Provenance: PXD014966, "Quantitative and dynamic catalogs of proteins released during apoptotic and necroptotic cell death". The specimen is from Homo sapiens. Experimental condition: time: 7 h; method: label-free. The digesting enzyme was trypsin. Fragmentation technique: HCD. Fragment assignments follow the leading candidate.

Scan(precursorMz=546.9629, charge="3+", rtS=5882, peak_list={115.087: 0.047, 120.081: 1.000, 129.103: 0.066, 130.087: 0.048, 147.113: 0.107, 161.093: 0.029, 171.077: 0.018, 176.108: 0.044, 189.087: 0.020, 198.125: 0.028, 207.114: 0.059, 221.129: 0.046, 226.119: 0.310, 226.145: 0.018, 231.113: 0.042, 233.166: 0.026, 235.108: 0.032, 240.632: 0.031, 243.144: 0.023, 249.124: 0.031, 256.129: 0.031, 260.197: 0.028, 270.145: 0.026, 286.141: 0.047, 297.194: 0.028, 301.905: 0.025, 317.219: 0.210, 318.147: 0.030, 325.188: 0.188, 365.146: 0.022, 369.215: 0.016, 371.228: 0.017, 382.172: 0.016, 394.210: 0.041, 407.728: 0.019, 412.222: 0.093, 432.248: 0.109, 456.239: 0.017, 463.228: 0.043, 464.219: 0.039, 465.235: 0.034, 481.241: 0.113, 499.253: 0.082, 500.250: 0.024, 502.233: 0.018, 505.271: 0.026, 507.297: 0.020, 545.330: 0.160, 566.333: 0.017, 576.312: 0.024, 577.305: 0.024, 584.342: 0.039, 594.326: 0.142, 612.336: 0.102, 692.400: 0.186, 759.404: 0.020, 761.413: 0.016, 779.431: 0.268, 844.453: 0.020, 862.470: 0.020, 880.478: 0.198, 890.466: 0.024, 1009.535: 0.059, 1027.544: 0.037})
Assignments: 120.081 is immonium F, 226.119 is b2+, 779.431 is y7+, 317.219 is y3+, 880.478 is y8+, 325.188 is b3+, 692.400 is y6+, 545.330 is y5+, 594.326 is b6-H2O+, 481.241 is b5-H2O+, 432.248 is y4+, 147.113 is y1+, 612.336 is b6+, 412.222 is b4+, 499.253 is b5+, 129.103 is y1-H2O+, 207.114 is int SF-CO, 1009.535 is y9-H2O+, 130.087 is y1-NH3+, 286.141 is int LDG, 221.129 is int FT-CO, 231.113 is int FT-H2O, 394.210 is b4-H2O+, 584.342 is a6+, 1027.544 is y9+, 235.108 is int SF, 249.124 is int FT, 161.093 is int TS-CO, 297.194 is a3+, 198.125 is a2+, 260.197 is y2+, 505.271 is y9-H2O++, 862.470 is y8-H2O+, 759.404 is b7+, 189.087 is int TS, 171.077 is int TS-H2O
Suggested sequence: PQVSSIFTSFLDGLK
How sure: very high, 99%
Modified residues: none
Monoisotopic mass: 1637.8665 Da
Precursor error: +0.2 ppm
Cleavages seen: 13 of 14
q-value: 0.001
Observed mass: 1637.867 Da